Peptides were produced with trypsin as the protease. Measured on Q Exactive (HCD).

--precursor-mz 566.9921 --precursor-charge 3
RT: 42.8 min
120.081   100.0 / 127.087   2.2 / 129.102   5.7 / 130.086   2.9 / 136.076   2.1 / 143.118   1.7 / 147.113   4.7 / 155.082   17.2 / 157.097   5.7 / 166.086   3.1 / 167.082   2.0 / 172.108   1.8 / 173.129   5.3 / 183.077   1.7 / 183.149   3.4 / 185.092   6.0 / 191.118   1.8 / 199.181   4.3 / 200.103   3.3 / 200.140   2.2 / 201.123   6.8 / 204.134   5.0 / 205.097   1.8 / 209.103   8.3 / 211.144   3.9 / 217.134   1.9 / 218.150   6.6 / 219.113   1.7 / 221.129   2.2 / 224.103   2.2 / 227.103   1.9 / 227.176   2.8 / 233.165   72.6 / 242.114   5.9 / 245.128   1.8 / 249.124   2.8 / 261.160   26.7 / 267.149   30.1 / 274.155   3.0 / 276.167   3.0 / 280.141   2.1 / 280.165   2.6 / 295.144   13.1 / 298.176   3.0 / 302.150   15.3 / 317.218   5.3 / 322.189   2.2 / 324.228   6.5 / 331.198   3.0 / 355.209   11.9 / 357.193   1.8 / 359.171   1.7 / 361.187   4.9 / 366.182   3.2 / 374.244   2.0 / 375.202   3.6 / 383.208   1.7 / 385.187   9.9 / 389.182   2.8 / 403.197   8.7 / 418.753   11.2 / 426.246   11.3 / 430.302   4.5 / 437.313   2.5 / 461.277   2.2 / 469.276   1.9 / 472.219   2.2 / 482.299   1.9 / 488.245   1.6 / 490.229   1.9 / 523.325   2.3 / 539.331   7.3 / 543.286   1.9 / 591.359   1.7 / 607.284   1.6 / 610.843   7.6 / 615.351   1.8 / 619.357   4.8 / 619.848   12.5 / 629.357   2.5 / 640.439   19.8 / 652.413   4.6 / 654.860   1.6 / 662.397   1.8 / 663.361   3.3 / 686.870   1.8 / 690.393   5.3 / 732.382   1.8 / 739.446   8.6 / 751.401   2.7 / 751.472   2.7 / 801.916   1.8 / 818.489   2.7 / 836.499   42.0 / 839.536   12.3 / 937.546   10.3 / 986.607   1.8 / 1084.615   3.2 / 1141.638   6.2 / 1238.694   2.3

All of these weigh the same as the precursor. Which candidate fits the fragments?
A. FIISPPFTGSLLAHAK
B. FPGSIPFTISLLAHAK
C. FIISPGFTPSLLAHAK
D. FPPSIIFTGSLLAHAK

It's C: FIISPGFTPSLLAHAK.

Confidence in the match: very strong, 99%
Labelled peaks: F immonium 120.081, int. PG-CO 127.087, y1-H2O 129.102, y1-NH3 130.086, y1 147.113, int. PG 155.082, int. SP-CO 157.097, int. SP-H2O 167.082, int. SP 185.092, int. II-CO 199.181, y2-H2O 200.140, y2-NH3 201.123, int. GF 205.097, int. AH 209.103, y2 218.150, int. FT-CO 221.129, int. SPG-H2O 224.103, int. II 227.176, a2 233.165, int. SPG 242.114, int. FT 249.124, b2 261.160, int. AHA 280.141, int. ISP-H2O 280.165, int. ISP 298.176, int. PGF 302.150, int. LAH 322.189, y3 355.209, b3 374.244, int. SPGF 389.182, int. PGFT 403.197, y8^2 418.753, y4 426.246, b4 461.277, y9^2 469.276, int. PSLLA 482.299, y5 539.331, y12-H2O^2 610.843, b6 615.351, int. PSLLAH 619.357, y12^2 619.848, y6 652.413, y13^2 663.361, y7 739.446, y8-H2O 818.489, y8 836.499, y9 937.546, y10 1084.615, y11 1141.638, y12 1238.694
Probable second peptide in the scan: FFAQPILLGK [z=2] - y2 204.134, b2 295.144, y3 317.218, b3 366.182, y4 430.302, y6 640.439, y8 839.536, y9 986.607